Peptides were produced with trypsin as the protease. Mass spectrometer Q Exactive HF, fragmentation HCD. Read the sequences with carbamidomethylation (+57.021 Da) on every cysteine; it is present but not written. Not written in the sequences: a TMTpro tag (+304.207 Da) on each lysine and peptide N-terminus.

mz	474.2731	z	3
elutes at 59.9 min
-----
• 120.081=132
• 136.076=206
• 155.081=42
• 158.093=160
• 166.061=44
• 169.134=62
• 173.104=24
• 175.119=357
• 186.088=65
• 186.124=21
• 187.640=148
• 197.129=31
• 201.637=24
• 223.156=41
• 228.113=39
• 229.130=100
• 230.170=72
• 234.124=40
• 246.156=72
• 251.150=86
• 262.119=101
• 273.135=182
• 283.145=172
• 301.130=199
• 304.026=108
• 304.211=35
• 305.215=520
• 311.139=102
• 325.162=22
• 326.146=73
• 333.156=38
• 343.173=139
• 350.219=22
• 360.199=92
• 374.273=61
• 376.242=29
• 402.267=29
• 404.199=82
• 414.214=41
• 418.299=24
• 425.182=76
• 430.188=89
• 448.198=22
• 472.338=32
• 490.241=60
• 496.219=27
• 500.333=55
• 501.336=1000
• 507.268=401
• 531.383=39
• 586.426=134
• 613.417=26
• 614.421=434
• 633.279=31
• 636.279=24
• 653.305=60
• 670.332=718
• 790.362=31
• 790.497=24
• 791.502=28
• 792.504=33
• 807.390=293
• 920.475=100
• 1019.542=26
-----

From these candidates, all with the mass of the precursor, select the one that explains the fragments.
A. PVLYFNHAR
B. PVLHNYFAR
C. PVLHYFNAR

PVLHYFNAR, option C.

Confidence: 99%
Peak annotations:
501.34: b2
670.33: y5
305.22: cleaved tag
614.42: b3
507.27: y4
175.12: y1
807.39: y6
136.08: Y immonium
301.13: internal HY
273.14: internal HY-CO
283.15: internal YF-CO
158.09: y1-NH3
343.17: y3-NH3
586.43: a3
120.08: F immonium
311.14: internal YF
262.12: internal FN
229.13: y2-NH3
920.48: y7
360.20: y3
251.15: internal LH
404.20: y6^2+
425.18: internal YFN
246.16: y2
186.09: internal NA
374.27: a1
653.31: y5-NH3
490.24: y4-NH3
414.21: internal LHY
223.16: internal LH-CO
234.12: internal FN-CO
333.16: internal FNA
790.36: y6-NH3
376.24: b4^2+
402.27: b1
496.22: internal YFNA
1019.54: y8
448.20: internal HYF
350.22: internal VLH